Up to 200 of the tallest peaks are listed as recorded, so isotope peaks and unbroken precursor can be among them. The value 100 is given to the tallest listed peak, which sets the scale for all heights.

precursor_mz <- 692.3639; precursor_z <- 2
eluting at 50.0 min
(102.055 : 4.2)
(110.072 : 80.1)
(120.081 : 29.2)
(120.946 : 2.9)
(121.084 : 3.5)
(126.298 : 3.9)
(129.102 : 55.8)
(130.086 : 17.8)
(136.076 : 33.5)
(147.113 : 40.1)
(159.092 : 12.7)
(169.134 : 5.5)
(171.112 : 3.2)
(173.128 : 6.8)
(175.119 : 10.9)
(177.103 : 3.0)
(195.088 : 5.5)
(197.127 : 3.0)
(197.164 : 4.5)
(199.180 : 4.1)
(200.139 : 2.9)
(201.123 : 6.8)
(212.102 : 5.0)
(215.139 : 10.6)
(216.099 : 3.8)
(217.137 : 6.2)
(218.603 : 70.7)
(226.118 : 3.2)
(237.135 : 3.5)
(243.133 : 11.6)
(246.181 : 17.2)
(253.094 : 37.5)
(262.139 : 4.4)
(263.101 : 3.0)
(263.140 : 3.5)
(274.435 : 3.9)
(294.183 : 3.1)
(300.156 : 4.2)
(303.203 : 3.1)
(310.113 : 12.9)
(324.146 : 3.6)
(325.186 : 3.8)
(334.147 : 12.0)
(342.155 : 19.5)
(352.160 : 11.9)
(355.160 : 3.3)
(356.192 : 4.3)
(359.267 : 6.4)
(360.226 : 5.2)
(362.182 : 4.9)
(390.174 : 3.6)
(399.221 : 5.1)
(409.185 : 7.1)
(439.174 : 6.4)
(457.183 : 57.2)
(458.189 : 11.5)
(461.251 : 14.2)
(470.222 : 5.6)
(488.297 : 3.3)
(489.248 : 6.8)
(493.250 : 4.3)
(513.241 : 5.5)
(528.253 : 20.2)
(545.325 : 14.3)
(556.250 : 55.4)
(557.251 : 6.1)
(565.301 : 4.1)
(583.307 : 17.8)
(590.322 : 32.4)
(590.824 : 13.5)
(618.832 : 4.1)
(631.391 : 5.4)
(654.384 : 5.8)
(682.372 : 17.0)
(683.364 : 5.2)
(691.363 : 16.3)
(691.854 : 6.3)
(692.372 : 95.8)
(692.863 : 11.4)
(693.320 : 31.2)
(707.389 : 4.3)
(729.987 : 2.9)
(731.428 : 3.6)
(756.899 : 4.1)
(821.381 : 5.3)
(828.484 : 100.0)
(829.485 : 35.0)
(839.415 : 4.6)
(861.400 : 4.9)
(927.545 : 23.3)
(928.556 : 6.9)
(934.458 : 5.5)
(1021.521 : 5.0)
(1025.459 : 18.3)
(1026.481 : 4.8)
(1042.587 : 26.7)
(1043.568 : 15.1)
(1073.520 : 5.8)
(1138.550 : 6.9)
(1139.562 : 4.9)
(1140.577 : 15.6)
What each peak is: 102.055 Imm-E, 110.072 Imm-H, 120.081 Imm-F, 121.084 Imm-F isotope, 129.102 y(1)-H2O, 130.086 y(1)-NH3, 147.113 y(1), 169.134 int(VP-CO), 177.103 a(2), 195.088 int(GH), 197.127 int(VP), 215.139 int(EL-CO), 243.133 int(EL), 246.181 y(2), 253.094 int(HD), 300.156 int(GEL), 310.113 int(GHD), 324.146 b(3)-H2O, 342.155 b(3), 352.160 int(HDV), 359.267 y(3), 399.221 int(VGEL), 409.185 int(GHDV), 439.174 b(4)-H2O, 457.183 b(4), 458.189 b(4) isotope, 470.222 int(PSVGE), 513.241 b(10)++, 528.253 a(5), 545.325 y(5), 556.250 b(5), 557.251 b(5) isotope, 583.307 int(PSVGEL), 590.322 y(11)++, 590.824 y(11)++ isotope, 618.832 y(12)++, 683.364 parent-H2O++, 731.428 y(7), 821.381 b(8)-H2O, 828.484 y(8), 829.485 y(8) isotope, 839.415 b(8), 927.545 y(9), 928.556 y(9) isotope, 1025.459 b(10), 1042.587 y(10), 1138.550 b(11), 1139.562 b(11) isotope
Possible sequences: {"FGHDVPSVGELVK": "very high, 99%"}
Modifications: none | Monoisotopic mass: 1382.7194 Da | Precursor mass error: -4.5 ppm | Bond coverage: 10 of 12

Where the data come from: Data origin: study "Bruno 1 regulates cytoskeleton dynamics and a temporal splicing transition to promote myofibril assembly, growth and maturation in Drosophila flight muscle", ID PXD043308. The sample comes from Drosophila melanogaster. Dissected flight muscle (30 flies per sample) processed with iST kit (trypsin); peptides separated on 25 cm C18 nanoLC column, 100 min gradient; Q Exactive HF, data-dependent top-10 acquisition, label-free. Experimental condition: material: flight muscle. Proteins were subjected to digestion with trypsin. The mass spectrometer used was Q Exactive HF, with HCD as the fragmentation method.